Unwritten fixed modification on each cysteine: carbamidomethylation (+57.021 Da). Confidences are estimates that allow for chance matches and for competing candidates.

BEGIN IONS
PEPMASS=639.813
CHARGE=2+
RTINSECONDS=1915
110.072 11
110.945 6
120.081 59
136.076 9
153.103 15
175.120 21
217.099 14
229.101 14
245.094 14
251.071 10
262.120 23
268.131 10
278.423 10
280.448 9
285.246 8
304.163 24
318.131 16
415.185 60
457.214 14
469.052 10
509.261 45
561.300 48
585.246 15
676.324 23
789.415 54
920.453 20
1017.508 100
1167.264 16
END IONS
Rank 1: FNPMLDKEER, probability 0.99
Chemical formula: C55H87N15O18S; Calculated mass: 1277.6074 Da; Intensity explained: 68%; Backbone bonds with an ion: 7 of 9; Source protein: Phosphatidylinositol-3-phosphate phosphatase MTMR7 (MTMR7, Q9Y216); Residues: 114-123; Taxon: Homo sapiens; Neutral mass: 1277.611 Da; Order not shown by the fragments: F1-N2, K7-E8
Explained peaks:
- y1, 175.120
- y2, 304.163
- y4, 561.300
- y5, 676.324
- y6, 789.415
- y7, 920.453
- y8, 1017.508
- y8++, 509.261
- b2, 262.120
- b2-NH3, 245.094
- internal PM, 229.101
- internal PMLD, 457.214
- F immonium, 120.081

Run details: organism=Homo sapiens. Spectra were acquired by HCD fragmentation.